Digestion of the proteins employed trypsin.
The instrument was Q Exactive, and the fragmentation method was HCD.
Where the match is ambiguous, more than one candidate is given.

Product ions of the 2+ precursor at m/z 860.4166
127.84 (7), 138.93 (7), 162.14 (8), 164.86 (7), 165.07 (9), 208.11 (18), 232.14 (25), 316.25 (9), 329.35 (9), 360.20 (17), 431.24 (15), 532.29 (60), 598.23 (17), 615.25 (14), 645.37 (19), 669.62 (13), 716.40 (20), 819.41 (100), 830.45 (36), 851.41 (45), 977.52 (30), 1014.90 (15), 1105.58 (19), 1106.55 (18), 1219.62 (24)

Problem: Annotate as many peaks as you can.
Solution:
232.14  y2
360.20  y3
431.24  y4
532.29  y5
645.37  y6
716.40  y7
830.45  y8
977.52  y9
1105.58  y10
1219.62  y11
615.25  b5
208.11  b2-H2O
598.23  b5-NH3
851.41  precursor-H2O^2

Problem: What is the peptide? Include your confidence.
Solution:
1. QPM(+15.99)QNQFNAITAQGR	firm

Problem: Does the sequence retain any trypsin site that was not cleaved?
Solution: None.

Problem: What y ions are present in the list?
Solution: y2, y3, y4, y5, y6, y7, y8, y9, y10 and y11.

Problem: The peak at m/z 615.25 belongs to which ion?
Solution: m/z 615.25 = b5; the first 5 residues (QPMQN), charge 1+.